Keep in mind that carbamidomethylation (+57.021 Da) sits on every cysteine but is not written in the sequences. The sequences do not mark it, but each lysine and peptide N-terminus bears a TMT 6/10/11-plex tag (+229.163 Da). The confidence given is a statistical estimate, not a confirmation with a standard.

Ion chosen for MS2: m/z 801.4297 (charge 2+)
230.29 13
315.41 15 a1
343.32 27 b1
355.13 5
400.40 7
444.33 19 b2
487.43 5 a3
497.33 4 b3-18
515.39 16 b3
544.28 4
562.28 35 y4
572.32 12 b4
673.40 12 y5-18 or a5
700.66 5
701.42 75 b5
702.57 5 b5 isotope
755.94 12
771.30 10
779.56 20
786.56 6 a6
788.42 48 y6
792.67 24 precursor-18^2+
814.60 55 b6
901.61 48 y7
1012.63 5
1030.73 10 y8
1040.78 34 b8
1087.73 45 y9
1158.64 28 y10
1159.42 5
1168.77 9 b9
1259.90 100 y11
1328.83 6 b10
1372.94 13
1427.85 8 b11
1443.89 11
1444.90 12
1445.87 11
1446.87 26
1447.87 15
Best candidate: ITAGELPEQCVR
How sure: high, 99%
Alternative assignments: n/a
Mods: only the fixed ones
Precursor error: +0.2 ppm
Intensity explained: 79%
Backbone bonds with an ion: 10 of 11
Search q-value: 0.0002
Protein's organism: Paratrimastix pyriformis

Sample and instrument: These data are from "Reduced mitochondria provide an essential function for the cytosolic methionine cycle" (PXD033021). Sample origin: Paratrimastix pyriformis. Experimental condition: material: cells; tmt channels: differential centrifugation subcellular fractions (LOPIT). Enzymatic digestion was performed using trypsin. Instrument = Orbitrap Fusion; fragmentation = CID. Low-resolution MS/MS; allow 0.5 m/z on fragment masses.